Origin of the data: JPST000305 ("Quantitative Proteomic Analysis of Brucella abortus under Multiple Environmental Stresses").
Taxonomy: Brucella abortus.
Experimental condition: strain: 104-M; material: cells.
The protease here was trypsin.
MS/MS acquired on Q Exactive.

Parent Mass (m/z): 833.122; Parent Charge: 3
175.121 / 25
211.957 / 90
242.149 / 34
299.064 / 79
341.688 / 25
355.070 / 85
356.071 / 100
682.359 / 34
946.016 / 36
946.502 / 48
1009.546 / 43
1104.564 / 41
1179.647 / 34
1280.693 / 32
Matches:
* LQVEHPVTEAITGIDLVHEQIR [very likely, 90%]
Modified residues: none | Molecular formula: C110H181N31O35 | Theoretical neutral mass: 2496.3336 Da | Matched intensity: 43% | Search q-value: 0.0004 | Protein match: Biotin carboxylase (accC, Q57DK3) | Residues: 292-313 | Neutral mass: 2496.344 Da | Order not shown by the fragments: L1-Q2, V3-H5, P6-A10, G13-I14, D15-V17, H18-I21
Peak labels:
175.12	y1+
682.36	y5+
341.69	y5++
1009.55	y8+
1179.65	y10+
1280.69	y11+
946.02	y17++
242.15	b2+
1104.56	b10+